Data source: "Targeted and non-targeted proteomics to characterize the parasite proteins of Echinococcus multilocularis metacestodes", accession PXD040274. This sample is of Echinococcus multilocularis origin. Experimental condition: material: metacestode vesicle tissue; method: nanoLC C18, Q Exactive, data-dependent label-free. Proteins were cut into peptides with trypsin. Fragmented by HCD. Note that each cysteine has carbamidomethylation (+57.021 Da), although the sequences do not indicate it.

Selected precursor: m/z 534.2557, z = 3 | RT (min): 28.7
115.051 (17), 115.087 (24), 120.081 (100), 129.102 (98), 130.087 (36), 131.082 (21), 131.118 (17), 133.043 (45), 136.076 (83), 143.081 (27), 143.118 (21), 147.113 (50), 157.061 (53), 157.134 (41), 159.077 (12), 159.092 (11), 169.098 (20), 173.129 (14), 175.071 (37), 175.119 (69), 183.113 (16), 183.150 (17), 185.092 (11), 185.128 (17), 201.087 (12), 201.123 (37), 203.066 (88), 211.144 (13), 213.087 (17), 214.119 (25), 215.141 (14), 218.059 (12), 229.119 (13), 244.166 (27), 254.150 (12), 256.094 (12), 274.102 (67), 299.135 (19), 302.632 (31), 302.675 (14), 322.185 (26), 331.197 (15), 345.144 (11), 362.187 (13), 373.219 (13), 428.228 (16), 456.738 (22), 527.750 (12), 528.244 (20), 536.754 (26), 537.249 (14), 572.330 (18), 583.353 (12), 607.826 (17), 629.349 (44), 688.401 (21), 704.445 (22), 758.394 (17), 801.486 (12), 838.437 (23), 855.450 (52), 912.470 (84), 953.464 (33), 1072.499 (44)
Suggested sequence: SDAAALCGPEGHLFR (confident)
Calculated monoisotopic mass: 1599.7464 Da
Precursor mass error: -0.7 ppm
Bond coverage: 11 of 14
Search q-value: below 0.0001
Annotated peaks: int(AA-CO) at 115.09; F immonium at 120.08; C(cam) immonium at 133.04; int(AA) at 143.08; int(AL-CO) at 157.13; a2 at 175.07; y1 at 175.12; int(AL) at 185.13; b2 at 203.07; int(AAA) at 214.12; int(CG) at 218.06; b3-H2O at 256.09; b3 at 274.10; y2 at 322.19; b4 at 345.14; y7²⁺ at 428.23; y8²⁺ at 456.74; y9-H2O²⁺ at 527.75; y9²⁺ at 536.75; y4 at 572.33; y5 at 629.35; y6 at 758.39; y7 at 855.45; y8 at 912.47; y9 at 1072.50